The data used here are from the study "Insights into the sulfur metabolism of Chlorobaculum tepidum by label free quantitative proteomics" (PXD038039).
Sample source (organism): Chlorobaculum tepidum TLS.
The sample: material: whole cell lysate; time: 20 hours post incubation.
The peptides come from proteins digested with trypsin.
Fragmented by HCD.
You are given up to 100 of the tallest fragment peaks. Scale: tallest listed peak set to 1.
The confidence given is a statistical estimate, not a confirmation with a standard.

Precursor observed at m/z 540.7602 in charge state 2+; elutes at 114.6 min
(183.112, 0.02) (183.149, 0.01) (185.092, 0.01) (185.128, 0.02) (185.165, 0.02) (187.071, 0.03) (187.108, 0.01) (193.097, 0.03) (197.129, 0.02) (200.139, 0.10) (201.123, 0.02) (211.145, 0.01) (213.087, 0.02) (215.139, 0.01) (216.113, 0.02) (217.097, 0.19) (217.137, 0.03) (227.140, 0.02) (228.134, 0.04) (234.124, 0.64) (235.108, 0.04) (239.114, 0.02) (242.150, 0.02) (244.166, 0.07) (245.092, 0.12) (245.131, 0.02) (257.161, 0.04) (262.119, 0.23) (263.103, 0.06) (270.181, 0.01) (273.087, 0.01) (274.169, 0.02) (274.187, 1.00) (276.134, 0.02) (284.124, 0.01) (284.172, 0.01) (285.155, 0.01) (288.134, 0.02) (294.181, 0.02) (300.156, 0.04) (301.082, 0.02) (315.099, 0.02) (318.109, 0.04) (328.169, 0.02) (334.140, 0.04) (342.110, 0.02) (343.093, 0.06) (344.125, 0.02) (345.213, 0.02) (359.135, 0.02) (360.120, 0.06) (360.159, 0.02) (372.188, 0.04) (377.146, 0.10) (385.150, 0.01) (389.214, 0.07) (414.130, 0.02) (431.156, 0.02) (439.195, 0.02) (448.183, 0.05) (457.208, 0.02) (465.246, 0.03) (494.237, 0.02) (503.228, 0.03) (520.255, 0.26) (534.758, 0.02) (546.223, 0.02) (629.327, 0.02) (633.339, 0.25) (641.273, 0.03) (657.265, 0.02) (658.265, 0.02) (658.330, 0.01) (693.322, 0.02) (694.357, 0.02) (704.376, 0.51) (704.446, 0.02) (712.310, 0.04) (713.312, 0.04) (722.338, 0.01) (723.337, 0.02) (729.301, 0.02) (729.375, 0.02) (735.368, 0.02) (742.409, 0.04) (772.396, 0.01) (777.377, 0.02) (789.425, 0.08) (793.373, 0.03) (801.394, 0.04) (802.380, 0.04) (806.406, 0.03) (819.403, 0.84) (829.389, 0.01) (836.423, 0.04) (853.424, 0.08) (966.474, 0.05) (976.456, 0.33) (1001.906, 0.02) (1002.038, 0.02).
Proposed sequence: NFDALMDVR (confidence 0.99)
PTMs: none
Chemical formula: C46H73N13O15S
Intensity explained: 68%
From protein: Oxaloacetate decarboxylase, alpha subunit (oadA, Q8KE56)
Measured neutral mass: 1079.506 Da
Fragment matches: 185.128 int(AL), 187.071 int(DA), 217.137 int(LM-CO), 234.124 a2, 235.108 int(FD-CO), 245.092 b2-NH3, 245.131 int(LM), 257.161 y2-NH3, 262.119 b2, 263.103 int(FD), 274.187 y2, 300.156 int(DAL), 334.140 int(FDA), 359.135 b3-H2O, 360.120 b3-NH3, 360.159 int(LMD), 372.188 y3-NH3, 377.146 b3, 389.214 y3, 431.156 b4-NH3, 448.183 b4, 503.228 y4-NH3, 520.255 y4, 633.339 y5, 704.376 y6, 801.394 y7-H2O, 802.380 y7-NH3, 819.403 y7, 966.474 y8